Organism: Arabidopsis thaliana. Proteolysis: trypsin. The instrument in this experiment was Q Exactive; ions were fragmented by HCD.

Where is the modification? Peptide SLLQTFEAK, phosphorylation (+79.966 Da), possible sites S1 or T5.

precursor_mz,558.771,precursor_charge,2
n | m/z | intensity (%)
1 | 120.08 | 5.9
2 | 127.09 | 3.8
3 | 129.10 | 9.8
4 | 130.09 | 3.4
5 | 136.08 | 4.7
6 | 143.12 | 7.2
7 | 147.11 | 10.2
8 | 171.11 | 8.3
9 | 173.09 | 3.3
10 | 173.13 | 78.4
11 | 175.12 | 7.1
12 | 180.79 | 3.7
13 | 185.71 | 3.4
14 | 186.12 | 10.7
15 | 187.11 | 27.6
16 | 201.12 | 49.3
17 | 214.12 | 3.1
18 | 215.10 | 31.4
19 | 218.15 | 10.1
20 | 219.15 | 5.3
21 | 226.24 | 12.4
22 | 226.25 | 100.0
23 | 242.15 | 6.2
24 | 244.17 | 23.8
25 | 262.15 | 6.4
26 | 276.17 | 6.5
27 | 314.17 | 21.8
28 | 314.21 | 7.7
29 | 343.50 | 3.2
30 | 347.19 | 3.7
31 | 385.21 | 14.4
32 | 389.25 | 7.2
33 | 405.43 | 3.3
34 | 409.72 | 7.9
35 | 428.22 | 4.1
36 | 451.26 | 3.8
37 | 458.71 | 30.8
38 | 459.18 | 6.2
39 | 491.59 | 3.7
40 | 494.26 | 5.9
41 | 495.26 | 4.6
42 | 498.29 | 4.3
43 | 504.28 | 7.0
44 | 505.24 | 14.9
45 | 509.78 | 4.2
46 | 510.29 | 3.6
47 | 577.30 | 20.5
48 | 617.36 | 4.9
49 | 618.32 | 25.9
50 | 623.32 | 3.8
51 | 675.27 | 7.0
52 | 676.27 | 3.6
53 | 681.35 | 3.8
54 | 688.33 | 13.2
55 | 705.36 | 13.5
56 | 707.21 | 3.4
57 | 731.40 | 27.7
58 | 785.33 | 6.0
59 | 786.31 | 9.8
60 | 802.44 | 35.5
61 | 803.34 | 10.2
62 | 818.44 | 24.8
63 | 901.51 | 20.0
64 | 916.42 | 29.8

With the modification at T5, the peptide reads SLLQT(ph)FEAK. With the modification on T5 there is a fit to y7++ at 458.71, y6 at 803.34 and y7 at 916.42; with it on S1 there is not.

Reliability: confident
Peak identities: imm F = 120.08 | y1-H2O = 129.10 | y1-NH3 = 130.09 | y1 = 147.11 | a2 = 173.13 | b2 = 201.12 | y2 = 218.15 | b3 = 314.21 | y3 = 347.19 | y7-H3PO4++ = 409.72 | y7++ = 458.71 | y4 = 494.26 | prec-H3PO4++ = 509.78 | y5-H3PO4 = 577.30 | y5 = 675.27 | y6-H3PO4 = 705.36 | y6-H2O = 785.33 | y6-NH3 = 786.31 | y6 = 803.34 | y7-H3PO4 = 818.44 | y7 = 916.42